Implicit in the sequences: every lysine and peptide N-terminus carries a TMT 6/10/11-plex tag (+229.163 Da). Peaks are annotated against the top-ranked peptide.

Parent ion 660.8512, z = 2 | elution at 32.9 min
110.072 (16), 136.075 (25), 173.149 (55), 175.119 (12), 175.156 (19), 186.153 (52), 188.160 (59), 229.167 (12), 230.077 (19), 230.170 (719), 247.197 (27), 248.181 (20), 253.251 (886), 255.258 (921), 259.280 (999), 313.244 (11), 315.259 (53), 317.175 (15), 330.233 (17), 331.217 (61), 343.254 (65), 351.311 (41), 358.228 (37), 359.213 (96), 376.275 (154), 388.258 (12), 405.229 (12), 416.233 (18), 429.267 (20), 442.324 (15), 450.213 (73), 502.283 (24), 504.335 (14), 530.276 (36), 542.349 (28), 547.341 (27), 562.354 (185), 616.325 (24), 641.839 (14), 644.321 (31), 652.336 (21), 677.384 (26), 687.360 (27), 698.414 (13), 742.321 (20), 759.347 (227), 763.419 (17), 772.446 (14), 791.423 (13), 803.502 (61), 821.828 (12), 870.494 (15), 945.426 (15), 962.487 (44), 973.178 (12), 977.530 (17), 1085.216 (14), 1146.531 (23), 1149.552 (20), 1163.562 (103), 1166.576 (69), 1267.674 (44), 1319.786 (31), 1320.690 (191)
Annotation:
376.275 y1
562.354 y2
677.384 y3
791.423 y4
962.487 y6
359.213 b1
416.233 b2
530.276 b3
644.321 b4
759.347 b5
945.426 b6
742.321 b5-NH3
331.217 a1
502.283 a3
616.325 a4
652.336 prec-NH3 2+
1320.690 prec
230.170 whole tag
Call: EGNNDWK
ID confidence: 99%
Molecular formula: C52[13C]8H91N13[15N]2O18
Mass error: +0.2 ppm
Cleavages seen: 6 of 6
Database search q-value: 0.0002
Protein match: Uncharacterized protein (KIW84_076665, A0A9D5A3S9)
Location: 107-113
Measured neutral mass: 1319.688 Da
Order not shown by the fragments: none

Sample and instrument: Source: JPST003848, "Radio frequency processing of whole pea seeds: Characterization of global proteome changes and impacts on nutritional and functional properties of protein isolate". Sample organism: Lathyrus oleraceus subsp. oleraceus. The sample: material: seed protein isolate. The protease used was trypsin. The mass spectrometer was Q Exactive.